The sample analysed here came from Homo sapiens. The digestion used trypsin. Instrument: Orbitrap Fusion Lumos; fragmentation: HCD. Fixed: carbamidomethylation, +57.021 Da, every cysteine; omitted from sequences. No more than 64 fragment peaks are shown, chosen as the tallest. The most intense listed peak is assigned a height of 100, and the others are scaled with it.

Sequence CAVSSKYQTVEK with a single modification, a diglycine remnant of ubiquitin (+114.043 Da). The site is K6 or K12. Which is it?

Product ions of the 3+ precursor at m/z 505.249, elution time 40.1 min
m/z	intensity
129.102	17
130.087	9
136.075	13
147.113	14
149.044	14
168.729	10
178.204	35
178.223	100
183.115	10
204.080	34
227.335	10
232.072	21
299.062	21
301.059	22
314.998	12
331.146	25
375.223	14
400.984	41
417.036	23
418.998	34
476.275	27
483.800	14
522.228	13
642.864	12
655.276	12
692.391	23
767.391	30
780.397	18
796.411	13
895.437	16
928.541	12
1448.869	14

Fits K6, not K12: y1 at 147.113, y4 at 476.275 and y6 at 767.391. The peptide is CAVSSK(+114.04)YQTVEK, with the modification on K6.

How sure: almost certain, 99%
Ions assigned: 129.102 -> y1-H2O, 130.087 -> y1-NH3, 136.075 -> immonium Y, 147.113 -> y1, 204.080 -> a2, 232.072 -> b2, 331.146 -> b3, 375.223 -> y3, 476.275 -> y4, 767.391 -> y6